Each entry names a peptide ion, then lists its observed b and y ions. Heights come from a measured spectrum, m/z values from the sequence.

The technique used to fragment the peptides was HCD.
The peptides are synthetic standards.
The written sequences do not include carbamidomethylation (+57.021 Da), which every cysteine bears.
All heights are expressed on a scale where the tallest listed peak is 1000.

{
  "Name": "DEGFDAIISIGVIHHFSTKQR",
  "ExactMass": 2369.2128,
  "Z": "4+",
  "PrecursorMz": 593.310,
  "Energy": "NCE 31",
  "peaks": [[175.1190,159,"y1"],[216.1399,29,"y3^2"],[245.0768,263,"b2"],[302.0983,153,"b3"],[437.2423,39,"y11^3"],[449.1667,33,"b4"],[452.2434,42,"y7^2"],[474.9370,75,"y12^3"],[520.7728,166,"y8^2"],[541.6423,59,"y14^3"],[577.3149,164,"y9^2"],[619.3522,65,"y5"],[626.8491,89,"y10^2"],[635.2308,90,"b6"],[655.3598,736,"y11^2"],[709.3884,71,"y19^3"],[711.9019,334,"y12^2"],[748.3148,77,"b7"],[752.4026,28,"y20^3"],[755.4178,1000,"y13^2"],[766.4206,220,"y6"],[811.9599,795,"y14^2"],[868.5020,188,"y15^2"],[876.4412,33,"b16^2"],[903.4796,161,"y7"],[904.0205,63,"y16^2"],[961.5340,187,"y17^2"],[1040.5385,135,"y8"]]
}

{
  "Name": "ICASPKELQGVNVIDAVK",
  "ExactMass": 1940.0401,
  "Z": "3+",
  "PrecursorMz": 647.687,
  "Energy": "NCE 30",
  "peaks": [[147.1128,620,"y1"],[246.1812,204,"y2"],[274.1220,904,"b2"],[317.2183,242,"y3"],[345.1591,136,"b3"],[432.1911,163,"b4"],[432.2453,254,"y4"],[542.7764,129,"b10^2"],[545.3293,452,"y5"],[644.3978,203,"y6"],[649.3321,111,"b12^2"],[706.9090,128,"y13^2"],[755.4354,820,"y14^2"],[758.4407,952,"y7"],[798.9514,455,"y15^2"],[834.4700,1000,"y16^2"],[899.4655,173,"b8"],[1042.5891,160,"y10"],[1084.5455,235,"b10"],[1155.6732,122,"y11"],[1284.7158,124,"y12"]]
}

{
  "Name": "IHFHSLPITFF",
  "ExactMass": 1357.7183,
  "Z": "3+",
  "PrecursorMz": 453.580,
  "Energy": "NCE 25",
  "peaks": [[166.0863,1000,"y1"],[251.1503,78,"b2"],[311.6584,16,"b5^2"],[313.1547,185,"y2"],[368.2005,75,"b6^2"],[398.2187,24,"b3"],[416.7269,253,"b7^2"],[473.2689,172,"b8^2"],[523.7927,269,"b9^2"],[535.2776,27,"b4"],[597.3269,47,"b10^2"],[622.3096,53,"b5"],[623.3244,22,"y10^2"],[735.3937,492,"b6"],[832.4464,12,"b7"],[945.5305,86,"b8"],[1046.5781,44,"b9"]]
}

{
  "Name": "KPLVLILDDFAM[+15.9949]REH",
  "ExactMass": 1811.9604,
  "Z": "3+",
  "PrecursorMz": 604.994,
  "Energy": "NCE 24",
  "peaks": [[156.0768,359,"y1"],[226.1550,166,"b2"],[285.1194,32,"y2"],[294.6316,44,"y4^2"],[330.1501,114,"y5^2"],[332.7415,11,"b6^2"],[339.2391,75,"b3"],[389.2835,10,"b7^2"],[403.6843,464,"y6^2"],[438.3075,134,"b4"],[441.2205,80,"y3"],[446.7969,19,"b8^2"],[461.1978,394,"y7^2"],[504.3104,76,"b9^2"],[518.7113,104,"y8^2"],[551.3915,128,"b5"],[575.2533,162,"y9^2"],[588.2559,165,"y4"],[613.3632,20,"b11^2"],[631.7953,140,"y10^2"],[659.2930,247,"y5"],[664.4756,217,"b6"],[688.3373,252,"y11^2"],[737.8716,244,"y12^2"],[764.9315,24,"b13^2"],[777.5597,52,"b7"],[794.4136,328,"y13^2"],[806.3614,76,"y6"],[829.4528,267,"b14^2"],[842.9400,1000,"y14^2"],[892.5866,93,"b8"],[921.3883,56,"y7"],[1007.6136,178,"b9"],[1036.4153,100,"y8"],[1149.4994,60,"y9"],[1154.6820,22,"b10"],[1262.5834,20,"y10"],[1375.6675,16,"y11"]]
}

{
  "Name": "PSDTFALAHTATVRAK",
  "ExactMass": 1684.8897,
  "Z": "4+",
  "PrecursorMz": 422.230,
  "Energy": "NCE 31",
  "peaks": [[147.1128,474,"y1"],[185.0921,204,"b2"],[295.1751,181,"y8^3"],[300.1190,396,"b3"],[373.7296,91,"y7^2"],[401.1667,675,"b4"],[442.2591,595,"y8^2"],[477.7776,604,"y9^2"],[534.3196,642,"y10^2"],[548.2351,241,"b5"],[569.8382,1000,"y11^2"],[574.3671,176,"y5"],[619.2722,232,"b6"],[643.3724,462,"y12^2"],[645.4042,529,"y6"],[693.8962,300,"y13^2"],[746.4519,795,"y7"],[883.5108,212,"y8"]]
}

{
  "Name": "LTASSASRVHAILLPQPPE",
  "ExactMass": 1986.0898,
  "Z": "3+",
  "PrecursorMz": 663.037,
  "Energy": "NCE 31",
  "peaks": [[148.0604,14,"y1"],[215.1390,24,"b2"],[245.1132,302,"y2"],[342.1660,1000,"y3"],[505.7725,62,"b10^2"],[541.2911,277,"b11^2"],[597.8331,354,"b12^2"],[654.3751,523,"b13^2"],[710.9172,333,"b14^2"],[759.4435,23,"b15^2"],[774.4105,5,"b8"],[823.4728,102,"b16^2"],[873.4789,16,"b9"],[1010.5378,26,"b10"],[1081.5748,16,"b11"],[1194.6589,33,"b12"],[1307.7430,37,"b13"],[1420.8270,69,"b14"]]
}

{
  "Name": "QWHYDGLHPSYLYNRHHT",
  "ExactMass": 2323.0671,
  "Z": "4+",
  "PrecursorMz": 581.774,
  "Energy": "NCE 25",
  "peaks": [[120.0655,101,"y1"],[257.1244,192,"y2"],[429.8792,179,"y10^3"],[475.5655,163,"y11^3"],[519.2330,107,"b8^2"],[532.2673,349,"y13^3"],[570.6096,99,"y14^3"],[624.9641,219,"y15^3"],[644.3043,1000,"b15^3"],[644.3151,1000,"y10^2"],[664.3274,81,"y5"],[670.6503,531,"y16^3"],[712.8445,62,"y11^2"],[735.6769,78,"b17^3"],[900.3999,134,"b7"],[1190.5702,44,"y9"]]
}